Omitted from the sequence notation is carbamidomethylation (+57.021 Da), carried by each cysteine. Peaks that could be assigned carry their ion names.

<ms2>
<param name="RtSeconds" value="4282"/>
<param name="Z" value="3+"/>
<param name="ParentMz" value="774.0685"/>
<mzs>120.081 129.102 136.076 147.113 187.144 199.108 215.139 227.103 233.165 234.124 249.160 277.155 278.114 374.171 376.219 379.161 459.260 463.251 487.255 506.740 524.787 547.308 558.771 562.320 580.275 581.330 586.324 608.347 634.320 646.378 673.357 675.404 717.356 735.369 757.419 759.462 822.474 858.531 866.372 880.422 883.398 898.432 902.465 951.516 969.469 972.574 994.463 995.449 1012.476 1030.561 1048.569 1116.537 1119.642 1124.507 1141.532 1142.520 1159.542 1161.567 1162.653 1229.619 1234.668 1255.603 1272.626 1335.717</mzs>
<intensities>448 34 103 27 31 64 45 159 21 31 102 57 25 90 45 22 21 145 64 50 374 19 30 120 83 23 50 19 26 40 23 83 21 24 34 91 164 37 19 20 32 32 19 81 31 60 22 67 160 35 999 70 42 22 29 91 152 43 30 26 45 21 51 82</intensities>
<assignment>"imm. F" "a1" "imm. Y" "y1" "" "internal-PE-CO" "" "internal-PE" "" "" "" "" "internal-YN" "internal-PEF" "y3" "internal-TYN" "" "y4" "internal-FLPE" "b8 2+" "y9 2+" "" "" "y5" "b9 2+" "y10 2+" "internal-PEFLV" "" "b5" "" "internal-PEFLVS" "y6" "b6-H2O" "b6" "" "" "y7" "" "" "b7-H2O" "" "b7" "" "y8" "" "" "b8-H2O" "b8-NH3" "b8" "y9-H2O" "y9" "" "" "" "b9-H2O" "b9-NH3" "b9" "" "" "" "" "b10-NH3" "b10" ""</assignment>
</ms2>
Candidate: (+43.01)-LYGEKTYNFLPEFLVSTQK (prob. 99%)
Mods: carbamylation on the N-terminus
Elemental formula: C109H162N24O32
Precursor error: +2.1 ppm
Matched intensity: 79%
Bond coverage: 13 of 18

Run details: Source species: Homo sapiens. The sample: clinical group: histologically normal; time: adult; material: adrenal gland; extract: SDS-PAGE gel protein fractionation; method: gel fractionation, LTQ Orbitrap Velos; fraction: 09. Proteins were digested with trypsin. Fragment ions were generated by HCD.